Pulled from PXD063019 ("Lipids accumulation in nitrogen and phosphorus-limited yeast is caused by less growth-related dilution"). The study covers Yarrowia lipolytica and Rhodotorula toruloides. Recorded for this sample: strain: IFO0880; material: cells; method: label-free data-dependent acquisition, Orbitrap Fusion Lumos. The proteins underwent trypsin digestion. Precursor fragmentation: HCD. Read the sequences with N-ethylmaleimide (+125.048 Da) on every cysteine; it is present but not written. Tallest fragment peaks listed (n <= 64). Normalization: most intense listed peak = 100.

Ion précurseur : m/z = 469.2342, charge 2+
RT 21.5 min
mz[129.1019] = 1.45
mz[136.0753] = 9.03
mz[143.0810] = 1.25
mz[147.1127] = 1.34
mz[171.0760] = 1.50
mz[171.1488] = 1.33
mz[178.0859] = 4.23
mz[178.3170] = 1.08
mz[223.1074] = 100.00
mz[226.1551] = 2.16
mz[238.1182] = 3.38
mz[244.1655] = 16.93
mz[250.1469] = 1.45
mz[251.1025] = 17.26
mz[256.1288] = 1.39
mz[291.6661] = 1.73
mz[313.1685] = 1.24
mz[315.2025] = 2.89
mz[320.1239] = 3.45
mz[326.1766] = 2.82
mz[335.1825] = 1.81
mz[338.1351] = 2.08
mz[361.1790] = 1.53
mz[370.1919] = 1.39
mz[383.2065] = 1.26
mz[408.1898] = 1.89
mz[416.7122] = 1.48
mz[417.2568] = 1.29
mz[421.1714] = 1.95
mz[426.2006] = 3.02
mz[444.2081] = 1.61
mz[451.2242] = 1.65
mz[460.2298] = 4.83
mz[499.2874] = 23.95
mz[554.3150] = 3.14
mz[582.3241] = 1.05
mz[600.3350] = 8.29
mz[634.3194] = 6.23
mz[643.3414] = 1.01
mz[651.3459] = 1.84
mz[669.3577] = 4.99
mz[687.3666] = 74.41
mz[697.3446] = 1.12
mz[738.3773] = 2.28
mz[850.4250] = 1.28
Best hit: SYSTPSAPK
Confidence: confident
Calculated monoisotopic mass: 936.4553 Da
Precursor error: -1.5 ppm
Matched intensity: 87%
Observed mass: 936.454 Da
Residues whose order the peaks leave open: P5-S6
Peak annotations: y1-H2O at 129.1019, Y immonium at 136.0753, y1 at 147.1127, a2 at 223.1074, y2-H2O at 226.1551, int PSA-H2O at 238.1182, y2 at 244.1655, y5^2 at 250.1469, b2 at 251.1025, int PSA at 256.1288, y6-H2O^2 at 291.6661, y3 at 315.2025, b3-H2O at 320.1239, y7-H2O^2 at 335.1825, b3 at 338.1351, y8-H2O^2 at 416.7122, b4-H2O at 421.1714, p-H2O^2 at 460.2298, y5 at 499.2874, y6-H2O at 582.3241, y6 at 600.3350, y7-H2O at 669.3577, y7 at 687.3666, y8 at 850.4250